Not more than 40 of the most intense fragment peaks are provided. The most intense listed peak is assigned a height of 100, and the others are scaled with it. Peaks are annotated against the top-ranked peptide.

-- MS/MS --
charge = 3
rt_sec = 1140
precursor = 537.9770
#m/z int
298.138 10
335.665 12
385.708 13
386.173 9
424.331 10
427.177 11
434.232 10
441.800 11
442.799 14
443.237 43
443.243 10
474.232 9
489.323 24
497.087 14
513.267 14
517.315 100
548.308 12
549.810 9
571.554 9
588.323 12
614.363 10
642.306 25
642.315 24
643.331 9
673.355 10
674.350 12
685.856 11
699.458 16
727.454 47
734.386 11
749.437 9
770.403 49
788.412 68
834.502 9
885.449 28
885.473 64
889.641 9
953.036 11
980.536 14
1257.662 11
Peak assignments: y7 at 788.412 | y8 +P at 885.473 | y8^2+ at 443.237 | y10^2+ +PL at 548.308 | y13^2+ +FGA at 685.856 | b5 at 517.315 | b6 +P at 614.363 | b7 +L at 727.454 | y7-H2O at 770.403 | y7-H2O^2+ at 385.708 | y8-H2O^2+ at 434.232 | y9-H2O at 980.536 | a5 at 489.323 | a7 at 699.458 | internal PAE at 298.138 | internal PAESK at 513.267 | internal PAESKE at 642.306
Possible identities: {"KIFGAPLPAESKEKP": "90%"}
Formula: C75H122N18O21
Share of listed intensity explained: 66%
Protein: Activator of basal transcription 1 (Abt1, Q9QYL7)
Protein positions: 255-269
Stretches of unproven order: K1-I2, F3-A5, A9-P15

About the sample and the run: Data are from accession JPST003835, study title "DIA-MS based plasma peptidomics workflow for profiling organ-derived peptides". Biological source: Mus musculus. The sample: material: liver; extract: endogenous peptide extract. No protease step here; the peptides were measured undigested. Spectra were acquired on timsTOF HT.